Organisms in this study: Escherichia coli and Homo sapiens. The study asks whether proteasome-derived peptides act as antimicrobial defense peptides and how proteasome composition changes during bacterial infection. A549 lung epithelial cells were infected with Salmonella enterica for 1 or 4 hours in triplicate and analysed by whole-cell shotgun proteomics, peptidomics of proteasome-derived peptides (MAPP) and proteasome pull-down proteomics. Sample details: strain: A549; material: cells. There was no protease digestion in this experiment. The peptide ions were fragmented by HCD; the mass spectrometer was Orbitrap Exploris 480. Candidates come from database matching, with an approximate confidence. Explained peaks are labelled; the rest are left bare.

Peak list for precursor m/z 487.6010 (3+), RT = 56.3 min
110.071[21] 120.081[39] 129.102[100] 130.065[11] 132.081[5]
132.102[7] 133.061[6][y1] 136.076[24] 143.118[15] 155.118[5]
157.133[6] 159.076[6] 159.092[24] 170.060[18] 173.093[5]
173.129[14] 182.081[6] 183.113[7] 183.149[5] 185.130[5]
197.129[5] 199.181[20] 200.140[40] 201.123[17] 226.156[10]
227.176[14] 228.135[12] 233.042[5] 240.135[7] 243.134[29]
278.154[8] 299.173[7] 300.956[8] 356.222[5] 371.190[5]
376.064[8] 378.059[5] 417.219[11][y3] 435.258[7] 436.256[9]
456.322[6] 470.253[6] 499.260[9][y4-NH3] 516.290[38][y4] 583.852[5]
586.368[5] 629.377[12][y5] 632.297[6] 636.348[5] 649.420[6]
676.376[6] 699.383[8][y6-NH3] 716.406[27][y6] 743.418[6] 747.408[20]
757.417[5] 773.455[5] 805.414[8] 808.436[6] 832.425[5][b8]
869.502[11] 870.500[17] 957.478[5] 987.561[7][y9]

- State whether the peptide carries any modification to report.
  No, there is none to report.

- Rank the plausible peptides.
  MDVKSALSIVRQN
Confidence: secure, 99%
Alternatives: none close

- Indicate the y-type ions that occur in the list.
  y1, y3, y4, y5, y6 and y9.

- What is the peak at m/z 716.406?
  m/z 716.406 is labelled y6, which refers to the last 6 residues (SIVRQN), charge 1+.